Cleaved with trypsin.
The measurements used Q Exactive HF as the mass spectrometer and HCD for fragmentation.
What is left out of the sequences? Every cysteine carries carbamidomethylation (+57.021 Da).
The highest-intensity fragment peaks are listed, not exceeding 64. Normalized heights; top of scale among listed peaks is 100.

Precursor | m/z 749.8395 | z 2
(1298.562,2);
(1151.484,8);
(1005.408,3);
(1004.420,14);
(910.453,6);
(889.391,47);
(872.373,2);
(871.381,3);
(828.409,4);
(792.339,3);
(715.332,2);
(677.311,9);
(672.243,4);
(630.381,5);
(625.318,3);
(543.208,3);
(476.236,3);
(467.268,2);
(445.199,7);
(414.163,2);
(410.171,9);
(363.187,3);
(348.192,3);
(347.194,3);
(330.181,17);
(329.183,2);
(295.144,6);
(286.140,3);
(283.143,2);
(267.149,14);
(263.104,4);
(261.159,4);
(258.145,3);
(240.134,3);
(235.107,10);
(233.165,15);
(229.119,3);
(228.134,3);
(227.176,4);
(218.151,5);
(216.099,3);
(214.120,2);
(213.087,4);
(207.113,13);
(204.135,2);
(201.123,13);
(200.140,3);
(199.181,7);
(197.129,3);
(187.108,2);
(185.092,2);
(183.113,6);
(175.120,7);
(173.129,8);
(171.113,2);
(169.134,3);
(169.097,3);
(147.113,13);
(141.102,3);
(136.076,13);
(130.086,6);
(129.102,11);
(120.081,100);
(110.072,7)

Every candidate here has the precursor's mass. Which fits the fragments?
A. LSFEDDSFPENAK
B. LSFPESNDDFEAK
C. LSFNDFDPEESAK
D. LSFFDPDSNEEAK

LSFFDPDSNEEAK, listed as D.

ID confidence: 0.99
Ions assigned:
m/z 120.081: imm F
m/z 129.102: y1-H2O
m/z 130.086: y1-NH3
m/z 147.113: y1
m/z 173.129: a2
m/z 183.113: b2-H2O
m/z 185.092: int. DP-CO
m/z 200.140: y2-H2O
m/z 201.123: b2
m/z 207.113: int. SF-CO
m/z 213.087: int. DP
m/z 218.151: y2
m/z 235.107: int. SF
m/z 263.104: int. FD
m/z 267.149: int. FF-CO
m/z 295.144: int. FF
m/z 329.183: y3-H2O
m/z 330.181: b3-H2O
m/z 347.194: y3
m/z 348.192: b3
m/z 410.171: int. FFD
m/z 414.163: int. PDSN
m/z 445.199: y8 2+
m/z 476.236: y4
m/z 543.208: int. PDSNE
m/z 677.311: y6
m/z 792.339: y7
m/z 871.381: y8-H2O
m/z 889.391: y8
m/z 1004.420: y9
m/z 1151.484: y10
m/z 1298.562: y11